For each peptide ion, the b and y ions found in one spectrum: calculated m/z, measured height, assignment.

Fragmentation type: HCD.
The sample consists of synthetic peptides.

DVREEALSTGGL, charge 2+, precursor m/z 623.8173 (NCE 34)
132.102 83 (y1); 189.123 79 (y2);
215.103 3 (b2); 246.145 43 (y3);
347.193 22 (y4); 350.667 8 (b6²⁺);
371.204 10 (b3); 407.209 7 (b7²⁺);
434.225 12 (y5); 450.725 5 (b8²⁺);
500.246 5 (b4); 501.249 2 (b9²⁺);
547.309 2 (y6); 558.270 2 (b11²⁺);
629.289 32 (b5); 700.326 88 (b6);
813.410 100 (b7); 900.442 41 (b8);
1001.490 25 (b9); 1032.532 3 (y10);
1058.511 25 (b10); 1115.533 35 (b11)

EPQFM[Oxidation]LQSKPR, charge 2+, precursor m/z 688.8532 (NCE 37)
175.119 23 (y1); 227.103 2 (b2);
272.172 100 (y2); 355.161 5 (b3);
364.724 4 (y6²⁺); 400.267 25 (y3);
438.242 5 (y7²⁺); 487.299 73 (y4);
511.776 7 (y8²⁺); 575.805 4 (y9²⁺);
615.357 80 (y5); 624.332 12 (y10²⁺);
728.441 98 (y6); 875.477 25 (y7);
1022.545 21 (y8); 1150.604 7 (y9)

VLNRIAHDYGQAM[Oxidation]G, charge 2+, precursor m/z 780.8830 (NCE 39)
213.160 12 (b2); 223.075 32 (y2);
294.112 12 (y3); 327.203 4 (b3);
402.746 16 (b7²⁺); 460.259 100 (b8²⁺);
483.304 44 (b4); 541.791 15 (b9²⁺);
570.301 43 (b10²⁺); 596.388 16 (b5);
634.331 28 (b11²⁺); 667.425 51 (b6);
669.849 6 (b12²⁺); 804.484 31 (b7);
919.511 80 (b8); 1082.574 6 (b9);
1139.596 18 (b10); 1267.654 6 (b11)

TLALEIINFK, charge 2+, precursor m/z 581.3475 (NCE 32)
147.113 5 (y1); 215.139 96 (b2);
286.176 48 (b3); 294.181 13 (y2);
399.260 7 (b4); 408.224 36 (y3);
438.763 1 (y7²⁺); 521.308 30 (y4);
528.303 5 (b5); 634.392 30 (y5);
641.387 1 (b6); 763.435 47 (y6);
876.519 40 (y7); 947.556 100 (y8);
1060.640 2 (y9)

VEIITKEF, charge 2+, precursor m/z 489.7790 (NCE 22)
166.086 25 (y1); 229.118 98 (b2);
295.129 3 (y2); 342.202 25 (b3);
375.723 14 (y6²⁺); 407.239 3 (b7²⁺);
423.224 8 (y3); 440.245 3 (y7²⁺);
455.286 6 (b4); 524.271 30 (y4);
556.334 2 (b5); 637.356 45 (y5);
684.429 2 (b6); 750.440 100 (y6);
813.472 13 (b7); 879.482 14 (y7)

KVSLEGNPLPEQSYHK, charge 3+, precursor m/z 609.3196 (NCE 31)
147.113 2 (y1); 284.172 5 (y2);
364.701 9 (b7²⁺); 413.227 5 (b8²⁺);
444.714 13 (y7²⁺); 534.267 3 (y4);
557.329 4 (b5); 614.351 3 (b6);
662.326 5 (y5); 728.394 88 (b7);
791.368 4 (y6); 888.421 100 (y7);
938.531 4 (b9)

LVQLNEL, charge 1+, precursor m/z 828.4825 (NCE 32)
213.160 25 (b2); 261.145 5 (y2);
341.218 100 (b3); 375.187 9 (y3);
454.302 10 (b4); 488.271 3 (y4);
568.345 3 (b5); 616.330 3 (y5);
697.388 9 (b6)

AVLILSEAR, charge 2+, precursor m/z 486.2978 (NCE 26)
171.113 32 (b2); 175.119 3 (y1);
246.156 3 (y2); 284.197 46 (b3);
288.161 2 (y5²⁺); 344.703 2 (y6²⁺);
375.199 5 (y3); 397.281 18 (b4);
401.245 10 (y7²⁺); 462.231 43 (y4);
510.365 3 (b5); 575.315 100 (y5);
688.399 55 (y6); 801.483 54 (y7)

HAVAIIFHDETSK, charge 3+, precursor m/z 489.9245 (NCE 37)
147.113 39 (y1); 209.103 100 (b2);
234.145 25 (y2); 308.172 30 (b3);
335.193 19 (y3); 358.664 24 (y6²⁺);
379.209 81 (b4); 464.235 13 (y4);
492.293 75 (b5); 502.769 12 (b9²⁺);
567.291 7 (b10²⁺); 579.262 43 (y5);
605.377 22 (b6); 716.321 40 (y6);
752.445 11 (b7); 863.389 29 (y7);
976.473 15 (y8); 1089.557 2 (y9);
1160.595 2 (y10)

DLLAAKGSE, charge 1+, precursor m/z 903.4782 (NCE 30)
229.118 41 (b2); 342.202 92 (b3);
413.239 94 (b4); 420.209 100 (y4);
484.277 43 (b5); 491.246 49 (y5);
562.283 37 (y6); 612.372 6 (b6);
669.393 29 (b7); 675.367 11 (y7);
756.425 21 (b8); 788.451 8 (y8)

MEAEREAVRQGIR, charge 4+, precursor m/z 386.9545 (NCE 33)
175.119 21 (y1); 261.090 2 (b2);
288.203 3 (y2); 315.196 3 (y5²⁺);
345.224 7 (y3); 362.216 13 (y9³⁺);
364.730 3 (y6²⁺); 400.248 14 (y7²⁺);
405.230 7 (y10³⁺); 428.909 63 (y11³⁺);
464.770 14 (y8²⁺); 471.923 100 (y12³⁺);
473.283 11 (y4)

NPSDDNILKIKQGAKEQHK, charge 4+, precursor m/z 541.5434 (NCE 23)
147.113 3 (y1); 212.103 6 (b2);
527.294 4 (y9²⁺); 541.634 100 (b15³⁺);
545.662 4 (y14³⁺); 583.836 1 (y10²⁺);
584.004 4 (y15³⁺); 622.346 7 (y16³⁺);
647.883 3 (y11²⁺); 651.357 24 (y17³⁺);
673.020 3 (b18³⁺); 683.708 10 (y18³⁺)

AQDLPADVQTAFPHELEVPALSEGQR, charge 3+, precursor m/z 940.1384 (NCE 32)
175.119 7 (y1); 200.103 34 (b2);
303.178 2 (y2); 315.130 100 (b3);
360.199 8 (y3); 428.214 7 (b4);
429.227 3 (y8²⁺); 489.242 2 (y4);
576.274 7 (y5); 689.358 3 (y6);
732.876 4 (y13²⁺); 746.365 1 (b14²⁺);
760.395 3 (y7); 781.402 12 (y14²⁺);
854.936 4 (y15²⁺); 857.448 47 (y8);
890.455 2 (y16²⁺); 940.979 18 (y17²⁺);
956.516 12 (y9); 1005.008 2 (y18²⁺);
1054.542 6 (y19²⁺); 1085.559 11 (y10);
1112.056 4 (y20²⁺); 1147.574 3 (y21²⁺);
1196.101 32 (y22²⁺); 1198.643 11 (y11);
1252.643 3 (y23²⁺); 1310.156 4 (y24²⁺);
1327.685 9 (y12); 1464.744 4 (y13);
1561.797 37 (y14); 1708.865 7 (y15);
1779.902 3 (y16)

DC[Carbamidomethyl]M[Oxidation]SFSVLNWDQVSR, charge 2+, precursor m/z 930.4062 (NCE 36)
175.119 27 (y1); 262.151 31 (y2);
276.065 56 (b2); 361.219 18 (y3);
423.100 30 (b3); 489.278 88 (y4);
510.132 14 (b4); 604.305 29 (y5);
790.384 36 (y6); 904.427 73 (y7);
1017.511 99 (y8); 1116.580 45 (y9);
1203.612 100 (y10); 1350.680 32 (y11);
1437.712 32 (y12)